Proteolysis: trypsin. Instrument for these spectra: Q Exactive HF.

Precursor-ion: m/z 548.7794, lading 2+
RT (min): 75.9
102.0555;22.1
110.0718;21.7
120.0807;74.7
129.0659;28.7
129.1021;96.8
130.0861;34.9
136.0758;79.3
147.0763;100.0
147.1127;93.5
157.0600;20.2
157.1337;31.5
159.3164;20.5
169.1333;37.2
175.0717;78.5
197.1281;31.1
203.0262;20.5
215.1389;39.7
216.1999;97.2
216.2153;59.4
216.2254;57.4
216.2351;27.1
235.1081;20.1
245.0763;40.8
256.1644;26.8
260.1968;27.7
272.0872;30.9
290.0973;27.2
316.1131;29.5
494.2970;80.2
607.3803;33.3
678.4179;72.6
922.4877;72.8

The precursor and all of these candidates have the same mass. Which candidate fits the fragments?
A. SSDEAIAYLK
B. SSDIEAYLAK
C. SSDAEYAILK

Select A (SSDEAIAYLK). Compare the matched b and y ions: 8 for A, 5 for B and 6 for C.

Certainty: 99%
Peak assignments:
- 147.11: y1 +K
- 260.20: y2 +L
- 494.30: y4 +AY
- 607.38: y5 +I
- 678.42: y6 +A
- 922.49: y8 +DE
- 175.07: b2 +SS
- 290.10: b3 +D
- 129.10: y1-H2O
- 130.09: y1-NH3
- 157.06: b2-H2O
- 272.09: b3-H2O
- 147.08: a2
- 235.11: int(AY)
- 245.08: int(DE)
- 256.16: int(AIA)
- 316.11: int(DEA)
- 102.06: imm E
- 136.08: imm Y